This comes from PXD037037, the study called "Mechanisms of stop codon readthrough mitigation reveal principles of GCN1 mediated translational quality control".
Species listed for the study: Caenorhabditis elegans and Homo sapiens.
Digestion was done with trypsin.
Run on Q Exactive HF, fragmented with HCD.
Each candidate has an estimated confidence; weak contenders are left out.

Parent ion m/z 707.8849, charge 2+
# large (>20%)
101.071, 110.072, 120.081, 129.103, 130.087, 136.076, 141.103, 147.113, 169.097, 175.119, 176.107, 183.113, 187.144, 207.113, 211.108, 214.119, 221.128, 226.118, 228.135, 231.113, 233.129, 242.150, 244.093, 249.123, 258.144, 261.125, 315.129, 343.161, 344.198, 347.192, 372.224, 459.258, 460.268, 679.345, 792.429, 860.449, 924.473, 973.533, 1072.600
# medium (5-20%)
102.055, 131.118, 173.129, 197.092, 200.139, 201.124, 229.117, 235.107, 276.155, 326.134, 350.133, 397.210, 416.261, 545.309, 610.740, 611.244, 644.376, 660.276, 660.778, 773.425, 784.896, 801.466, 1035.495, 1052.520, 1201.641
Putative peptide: VNEVLSEVEQLR (prob. 99%)
PTMs: none
Backbone bonds with an ion: 9 of 11
Protein: Kinesin motor domain-containing protein (CELE_T28C6.7, X5M5W2)
Position in protein: 565-576
Protein's organism: Caenorhabditis elegans
Neutral mass: 1413.755 Da
What each peak is:
b3: 343.16
y8: 973.53
y7: 860.45
b2: 214.12
y9: 1072.60
y1: 175.12
Q immonium: 101.07
y5: 644.38
b3-NH3: 326.13
y6: 773.43
E immonium: 102.06
y10: 1201.64
y4: 545.31
b2-NH3: 197.09
y3: 416.26
Probably mixed in: FTIQMIGYSPQK, charge 2, m/z 706.87; its peaks: y1 147.11, b2 249.12, y3 372.22, y4 459.26, y6 679.35, y7 792.43